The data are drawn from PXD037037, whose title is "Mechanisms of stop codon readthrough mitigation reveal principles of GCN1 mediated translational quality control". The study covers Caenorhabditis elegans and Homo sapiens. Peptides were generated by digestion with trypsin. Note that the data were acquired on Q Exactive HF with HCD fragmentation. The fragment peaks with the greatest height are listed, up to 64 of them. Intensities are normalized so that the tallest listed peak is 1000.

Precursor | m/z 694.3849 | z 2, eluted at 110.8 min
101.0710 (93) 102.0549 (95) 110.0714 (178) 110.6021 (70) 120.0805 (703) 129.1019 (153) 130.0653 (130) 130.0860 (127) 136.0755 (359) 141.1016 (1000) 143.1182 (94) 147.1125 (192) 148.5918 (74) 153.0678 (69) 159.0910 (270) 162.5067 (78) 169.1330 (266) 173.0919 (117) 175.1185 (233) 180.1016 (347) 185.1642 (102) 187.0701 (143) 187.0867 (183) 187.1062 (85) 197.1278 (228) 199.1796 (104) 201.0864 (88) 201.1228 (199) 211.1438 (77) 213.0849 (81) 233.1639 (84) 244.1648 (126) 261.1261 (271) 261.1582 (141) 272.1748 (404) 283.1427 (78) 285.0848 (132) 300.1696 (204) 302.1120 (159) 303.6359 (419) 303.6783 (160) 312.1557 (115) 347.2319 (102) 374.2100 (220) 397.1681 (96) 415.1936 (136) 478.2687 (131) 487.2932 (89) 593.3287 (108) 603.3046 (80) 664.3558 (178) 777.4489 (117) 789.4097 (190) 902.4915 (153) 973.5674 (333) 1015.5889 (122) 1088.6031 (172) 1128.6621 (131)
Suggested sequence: IWDPVLSVMTVK (almost certain, 99%)
Mods: none
Elemental formula: C65H106N14O17S
Mass error: -2.1 ppm
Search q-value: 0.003
Source protein: Stomatin-like protein 1 (STOML1, Q9UBI4)
Residues: 149-160
Taxon: Homo sapiens
Precursor neutral mass: 1386.755 Da
Stretches of unproven order: I1-W2, P4-V5, L6-V8, T10-V11
Annotation: {"129.1019": "y1-H2O", "130.0860": "y1-NH3", "147.1125": "y1", "159.0910": "W immonium", "272.1748": "a2", "300.1696": "b2", "312.1557": "int(DPV)", "347.2319": "y3", "415.1936": "b3", "478.2687": "y4", "487.2932": "y9++", "777.4489": "y7", "973.5674": "y9", "1088.6031": "y10"}